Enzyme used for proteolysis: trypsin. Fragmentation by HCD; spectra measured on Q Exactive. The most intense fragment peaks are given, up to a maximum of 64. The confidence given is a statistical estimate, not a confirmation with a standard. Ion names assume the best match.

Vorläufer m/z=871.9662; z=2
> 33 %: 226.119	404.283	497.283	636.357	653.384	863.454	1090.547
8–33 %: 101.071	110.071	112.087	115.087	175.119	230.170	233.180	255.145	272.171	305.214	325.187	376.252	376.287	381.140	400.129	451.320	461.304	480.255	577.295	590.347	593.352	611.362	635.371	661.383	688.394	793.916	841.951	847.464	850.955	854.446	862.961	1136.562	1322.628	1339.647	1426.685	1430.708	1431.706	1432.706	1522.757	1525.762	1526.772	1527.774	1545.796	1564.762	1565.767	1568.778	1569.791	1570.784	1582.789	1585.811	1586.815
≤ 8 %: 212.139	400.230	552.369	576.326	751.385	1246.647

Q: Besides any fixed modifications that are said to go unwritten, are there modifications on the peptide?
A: Yes, it is modified: a TMTpro tag on the N-terminus.

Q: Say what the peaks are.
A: 175.119 y1 +R | 272.171 y2 +P | 400.230 y4 +GA | 497.283 y5 +P | 653.384 y6 +R | 577.295 y10 2+ | 1339.647 y12 +GE | 404.283 b1 +[TMTpro]-V | 461.304 b2 +G | 590.347 b3 +E | 661.383 b4 +A | 847.464 b5 +W | 1090.547 b7 +QD | 1246.647 b8 +R | 255.145 y2-NH3 | 480.255 y5-NH3 | 636.357 y6-NH3 | 751.385 y7-NH3 | 1136.562 y10-NH3 | 1322.628 y12-NH3 | 376.287 a1 | 862.961 precursor-H2O 2+ | 863.454 precursor-NH3 2+ | 226.119 int. PGA | 101.071 Q immonium | 112.087 R-NH3 immonium | 305.214 whole tag

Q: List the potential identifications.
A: [TMTpro]-VGEAWQDRPGAPR
Reliability: secure, 99%
Other possibilities: none

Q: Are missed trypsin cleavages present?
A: It has none.

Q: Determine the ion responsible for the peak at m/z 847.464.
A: Peak m/z 847.464 -> b5: the first 5 residues (VGEAW), charge 1+.